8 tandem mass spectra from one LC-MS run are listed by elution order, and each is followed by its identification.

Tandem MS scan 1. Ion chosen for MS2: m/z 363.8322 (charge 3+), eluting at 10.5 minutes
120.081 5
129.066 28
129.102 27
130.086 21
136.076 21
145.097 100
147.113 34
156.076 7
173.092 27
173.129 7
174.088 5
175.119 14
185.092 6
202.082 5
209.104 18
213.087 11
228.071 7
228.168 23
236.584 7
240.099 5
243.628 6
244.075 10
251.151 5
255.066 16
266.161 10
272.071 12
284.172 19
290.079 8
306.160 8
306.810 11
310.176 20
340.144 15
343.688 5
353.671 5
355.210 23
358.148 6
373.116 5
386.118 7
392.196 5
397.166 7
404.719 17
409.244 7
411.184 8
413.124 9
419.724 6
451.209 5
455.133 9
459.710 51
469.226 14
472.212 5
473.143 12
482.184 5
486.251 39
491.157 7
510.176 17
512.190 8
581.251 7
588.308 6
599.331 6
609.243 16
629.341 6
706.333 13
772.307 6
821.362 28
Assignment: EC[Carbamidomethyl]NSLMAHK (confident, 99%)
Annotation:
147.113 y1
284.172 y2
355.210 y3
486.251 y4
243.628 y4^2
599.331 y5
343.688 y6^2
290.079 b2
491.157 b4
129.102 y1-H2O
130.086 y1-NH3
266.161 y2-H2O
469.226 y4-NH3
392.196 y7-NH3^2
472.212 y8-NH3^2
272.071 b2-H2O
386.118 b3-H2O
473.143 b4-H2O
340.144 MAH internal

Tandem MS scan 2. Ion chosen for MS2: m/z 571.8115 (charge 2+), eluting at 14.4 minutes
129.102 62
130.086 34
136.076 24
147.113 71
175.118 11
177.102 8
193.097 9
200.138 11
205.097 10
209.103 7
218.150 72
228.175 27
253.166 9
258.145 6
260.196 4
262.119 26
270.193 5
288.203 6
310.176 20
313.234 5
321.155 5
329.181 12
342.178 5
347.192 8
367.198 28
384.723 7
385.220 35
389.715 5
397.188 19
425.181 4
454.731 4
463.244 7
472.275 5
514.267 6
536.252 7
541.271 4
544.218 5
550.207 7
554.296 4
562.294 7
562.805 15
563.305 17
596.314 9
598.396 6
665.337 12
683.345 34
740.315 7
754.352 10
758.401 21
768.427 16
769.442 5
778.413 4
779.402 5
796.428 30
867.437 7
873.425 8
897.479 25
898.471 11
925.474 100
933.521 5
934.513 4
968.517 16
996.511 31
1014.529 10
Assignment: IRDPNSLEAK (confident, 99%)
Annotation:
147.113 y1
218.150 y2
347.192 y3
758.401 y7
873.425 y8
270.193 b2
385.220 b3
596.314 b5
683.345 b6
342.178 b6^2
796.428 b7
925.474 b8
463.244 b8^2
996.511 b9
129.102 y1-H2O
130.086 y1-NH3
200.138 y2-H2O
329.181 y3-H2O
253.166 b2-NH3
665.337 b6-H2O
778.413 b7-H2O
779.402 b7-NH3
389.715 b7-H2O^2
454.731 b8-NH3^2
897.479 a8
968.517 a9
562.805 p-H2O^2
563.305 p-NH3^2

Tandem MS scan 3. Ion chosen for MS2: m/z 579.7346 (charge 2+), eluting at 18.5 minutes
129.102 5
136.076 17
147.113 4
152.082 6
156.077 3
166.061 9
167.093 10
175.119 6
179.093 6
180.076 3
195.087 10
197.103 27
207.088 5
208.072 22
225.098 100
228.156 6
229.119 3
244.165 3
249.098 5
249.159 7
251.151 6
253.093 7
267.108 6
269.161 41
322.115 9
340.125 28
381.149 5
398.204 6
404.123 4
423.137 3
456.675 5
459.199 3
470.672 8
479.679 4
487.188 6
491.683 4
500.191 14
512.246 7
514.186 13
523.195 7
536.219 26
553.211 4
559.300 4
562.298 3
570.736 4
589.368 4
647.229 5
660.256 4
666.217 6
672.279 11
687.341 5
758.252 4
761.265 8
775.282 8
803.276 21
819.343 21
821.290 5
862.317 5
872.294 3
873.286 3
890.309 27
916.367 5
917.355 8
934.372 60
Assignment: SHDFC[Carbamidomethyl]NEHL (confident, 99%)
Annotation:
269.161 y2
398.204 y3
512.246 y4
672.279 y5
819.343 y6
934.372 y7
536.219 y8^2
225.098 b2
340.125 b3
647.229 b5
761.265 b6
890.309 b7
514.186 b8^2
251.151 y2-H2O
916.367 y7-H2O
207.088 b2-H2O
322.115 b3-H2O
872.294 b7-H2O
873.286 b7-NH3
197.103 a2
862.317 a7
249.098 EH-H2O internal
253.093 HD internal
267.108 EH internal
381.149 NEH internal
404.123 C[Carbamidomethyl]NE internal

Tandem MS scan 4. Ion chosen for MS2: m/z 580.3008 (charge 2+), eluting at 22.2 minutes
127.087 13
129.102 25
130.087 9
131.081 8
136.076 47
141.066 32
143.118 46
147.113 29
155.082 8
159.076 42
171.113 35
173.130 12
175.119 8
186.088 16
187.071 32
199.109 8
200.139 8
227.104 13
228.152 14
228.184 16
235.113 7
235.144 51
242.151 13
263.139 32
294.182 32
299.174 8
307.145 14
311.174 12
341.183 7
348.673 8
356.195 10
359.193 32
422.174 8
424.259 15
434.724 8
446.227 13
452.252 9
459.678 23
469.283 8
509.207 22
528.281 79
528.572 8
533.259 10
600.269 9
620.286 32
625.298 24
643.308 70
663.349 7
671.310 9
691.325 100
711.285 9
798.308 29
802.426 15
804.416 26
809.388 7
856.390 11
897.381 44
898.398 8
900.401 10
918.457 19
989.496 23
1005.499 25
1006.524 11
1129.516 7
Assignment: GLANIASSSPDK (confident, 99%)
Annotation:
147.113 y1
359.193 y3
446.227 y4
533.259 y5
620.286 y6
691.325 y7
804.416 y8
918.457 y9
989.496 y10
171.113 b2
242.151 b3
356.195 b4
469.283 b5
129.102 y1-H2O
130.087 y1-NH3
341.183 y3-H2O
452.252 b5-NH3
143.118 a2
299.174 LAN internal

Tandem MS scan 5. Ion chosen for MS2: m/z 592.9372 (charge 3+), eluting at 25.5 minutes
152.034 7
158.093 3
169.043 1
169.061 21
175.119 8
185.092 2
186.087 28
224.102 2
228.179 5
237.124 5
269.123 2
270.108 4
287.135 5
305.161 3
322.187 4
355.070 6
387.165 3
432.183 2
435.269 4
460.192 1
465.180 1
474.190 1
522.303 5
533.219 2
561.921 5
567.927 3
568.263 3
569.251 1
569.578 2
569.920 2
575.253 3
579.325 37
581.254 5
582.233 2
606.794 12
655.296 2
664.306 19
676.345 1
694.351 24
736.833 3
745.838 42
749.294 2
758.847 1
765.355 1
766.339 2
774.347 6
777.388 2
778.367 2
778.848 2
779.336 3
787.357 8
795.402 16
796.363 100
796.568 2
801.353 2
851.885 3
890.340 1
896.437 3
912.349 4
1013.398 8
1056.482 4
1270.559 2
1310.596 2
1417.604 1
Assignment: GQTYDRC[Carbamidomethyl]TTDGSLFR (confident, 99%)
Annotation:
175.119 y1
322.187 y2
435.269 y3
522.303 y4
579.325 y5
694.351 y6
795.402 y7
1056.482 y9
606.794 y10^2
664.306 y11^2
745.838 y12^2
796.363 y13^2
186.087 b2
287.135 b3
305.161 y2-NH3
676.345 y6-H2O
777.388 y7-H2O
778.367 y7-NH3
655.296 y11-H2O^2
736.833 y12-H2O^2
787.357 y13-H2O^2
851.885 y14-NH3^2
169.061 b2-NH3
269.123 b3-H2O
270.108 b3-NH3
432.183 b4-H2O
533.219 b9-H2O^2
158.093 a2

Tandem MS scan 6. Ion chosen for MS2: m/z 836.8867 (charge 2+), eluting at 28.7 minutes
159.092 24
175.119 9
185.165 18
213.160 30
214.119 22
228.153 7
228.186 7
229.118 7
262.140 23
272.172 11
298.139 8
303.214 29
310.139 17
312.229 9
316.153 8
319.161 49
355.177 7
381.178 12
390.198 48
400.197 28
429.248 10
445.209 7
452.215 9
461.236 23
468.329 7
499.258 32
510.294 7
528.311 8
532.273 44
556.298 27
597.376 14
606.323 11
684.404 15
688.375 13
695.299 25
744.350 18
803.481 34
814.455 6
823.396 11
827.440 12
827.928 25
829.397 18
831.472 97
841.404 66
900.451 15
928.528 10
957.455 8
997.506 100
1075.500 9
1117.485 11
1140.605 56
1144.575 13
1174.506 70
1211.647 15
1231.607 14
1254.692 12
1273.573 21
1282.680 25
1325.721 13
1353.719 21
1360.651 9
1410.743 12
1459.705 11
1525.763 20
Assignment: VNWVGC[Carbamidomethyl]QGSEPHFR (confident, 99%)
Annotation:
175.119 y1
829.397 y7
957.455 y8
1174.506 y10
1273.573 y11
214.119 b2
400.197 b3
1117.485 b10
159.092 W immonium

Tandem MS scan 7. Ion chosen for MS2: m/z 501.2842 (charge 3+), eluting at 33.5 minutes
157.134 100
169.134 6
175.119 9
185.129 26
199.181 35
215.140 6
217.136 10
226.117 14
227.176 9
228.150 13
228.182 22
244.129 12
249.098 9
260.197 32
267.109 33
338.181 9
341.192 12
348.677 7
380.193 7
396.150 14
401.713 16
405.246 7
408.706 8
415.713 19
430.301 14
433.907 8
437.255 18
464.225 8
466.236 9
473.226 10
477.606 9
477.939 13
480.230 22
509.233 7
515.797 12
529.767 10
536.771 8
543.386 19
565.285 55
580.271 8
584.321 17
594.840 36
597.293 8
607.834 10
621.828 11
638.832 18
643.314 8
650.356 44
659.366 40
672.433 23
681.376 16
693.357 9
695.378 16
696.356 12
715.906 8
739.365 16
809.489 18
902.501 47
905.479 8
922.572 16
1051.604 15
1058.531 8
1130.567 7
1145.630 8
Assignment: AIEHELHELGLLK (confident, 99%)
Annotation:
260.197 y2
430.301 y4
543.386 y5
672.433 y6
809.489 y7
405.246 y7^2
922.572 y8
1051.604 y9
594.840 y10^2
659.366 y11^2
715.906 y12^2
477.606 y12^3
185.129 b2
226.117 b4^2
580.271 b5
693.357 b6
415.713 b7^2
480.230 b8^2
536.771 b9^2
565.285 b10^2
621.828 b11^2
650.356 y11-H2O^2
338.181 b6-H2O^2
157.134 a2
199.181 LL-CO internal
227.176 LL internal
249.098 EH-H2O internal
267.109 EH internal
380.193 IEH internal
396.150 EHE internal
509.233 IEHE internal
477.939 y12^3 iso1

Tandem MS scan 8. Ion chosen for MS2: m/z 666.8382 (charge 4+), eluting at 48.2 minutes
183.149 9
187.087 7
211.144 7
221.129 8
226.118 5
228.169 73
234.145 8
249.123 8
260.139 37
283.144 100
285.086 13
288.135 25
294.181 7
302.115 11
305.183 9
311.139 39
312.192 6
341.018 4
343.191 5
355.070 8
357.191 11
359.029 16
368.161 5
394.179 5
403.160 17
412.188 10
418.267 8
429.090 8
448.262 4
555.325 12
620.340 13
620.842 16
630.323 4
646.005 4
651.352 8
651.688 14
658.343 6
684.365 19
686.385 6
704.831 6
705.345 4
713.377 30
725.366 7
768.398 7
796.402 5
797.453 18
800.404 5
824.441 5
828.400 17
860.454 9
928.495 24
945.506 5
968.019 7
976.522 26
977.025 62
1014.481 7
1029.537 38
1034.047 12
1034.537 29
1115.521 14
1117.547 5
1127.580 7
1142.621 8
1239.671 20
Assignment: YFTWDPSRFPQPLTMLEHLASK (confident, 99%)
Annotation:
234.145 y2
305.183 y3
418.267 y4
555.325 y5
684.365 y6
797.453 y7
928.495 y8
1029.537 y9
1142.621 y10
1239.671 y11
620.340 y11^2
976.522 y17^2
651.352 y17^3
1034.047 y18^2
311.139 b2
412.188 b3
968.019 y17-NH3^2
394.179 b3-H2O
704.831 b11-NH3^2
1115.521 b18-NH3^2
283.144 a2
183.149 PL-CO internal
211.144 PL internal
221.129 FT-CO internal
226.118 PQ internal
249.123 FT internal
260.139 TW-CO internal
288.135 TW internal
294.181 PLT-H2O internal
302.115 WD internal
312.192 PLT internal
403.160 TWD internal
713.377 PSRFPQ internal
620.842 y11^2 iso1
651.688 y17^3 iso1

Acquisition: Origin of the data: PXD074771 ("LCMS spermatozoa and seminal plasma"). Organism(s): Equus caballus. Sample details: material: seminal plasma. Enzyme: trypsin. These are HCD spectra acquired on Q Exactive HF.